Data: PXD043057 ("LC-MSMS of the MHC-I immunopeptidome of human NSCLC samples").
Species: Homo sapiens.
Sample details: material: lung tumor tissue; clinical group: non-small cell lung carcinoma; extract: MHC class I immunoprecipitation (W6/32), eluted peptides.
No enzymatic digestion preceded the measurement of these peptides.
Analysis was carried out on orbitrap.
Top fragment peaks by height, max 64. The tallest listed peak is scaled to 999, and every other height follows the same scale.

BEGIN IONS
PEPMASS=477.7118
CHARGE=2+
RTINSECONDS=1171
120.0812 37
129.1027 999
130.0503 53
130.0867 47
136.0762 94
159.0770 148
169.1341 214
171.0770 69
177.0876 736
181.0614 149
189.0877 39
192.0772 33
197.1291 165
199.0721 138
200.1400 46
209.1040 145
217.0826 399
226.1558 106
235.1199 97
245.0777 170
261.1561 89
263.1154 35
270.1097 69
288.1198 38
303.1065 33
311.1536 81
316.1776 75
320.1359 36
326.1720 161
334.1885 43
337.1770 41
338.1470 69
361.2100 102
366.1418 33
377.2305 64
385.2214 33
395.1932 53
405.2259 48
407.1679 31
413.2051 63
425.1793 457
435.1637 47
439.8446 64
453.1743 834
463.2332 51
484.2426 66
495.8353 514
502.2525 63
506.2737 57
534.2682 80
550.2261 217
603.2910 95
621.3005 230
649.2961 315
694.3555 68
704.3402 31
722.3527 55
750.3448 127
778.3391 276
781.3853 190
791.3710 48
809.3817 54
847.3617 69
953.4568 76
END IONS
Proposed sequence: DEAHPVESA
Posterior probability: 99%
PTMs: none; Molecular formula: C39H59N11O17; Calculated mass: 953.4090 Da; Error: +0.0 ppm; Explained intensity: 59%; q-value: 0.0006; Species: Homo sapiens; Measured neutral mass: 953.409 Da; Residues whose order the peaks leave open: D1-E2, A3-H4, S8-A9
Interpreted peaks: 453.1743 b4; 177.0876 y2; 425.1793 a4; 217.0826 a2; 649.2961 b6; 778.3391 b7; 621.3005 y6-H2O; 550.2261 b5; 169.1341 internal PV-CO; 245.0777 b2; 197.1291 internal PV; 326.1720 internal PVE; 159.0770 y2-H2O; 209.1040 internal AH; 750.3448 a7; 235.1199 internal HP; 311.1536 y6-H2O 2+; 338.1470 internal EAH; 847.3617 b8-H2O; 484.2426 y5-H2O; 502.2525 y5; 413.2051 internal PVES; 463.2332 internal HPVE; 405.2259 internal AHPV; 435.1637 b4-H2O; 334.1885 internal HPV; 288.1198 a3; 320.1359 internal EAH-H2O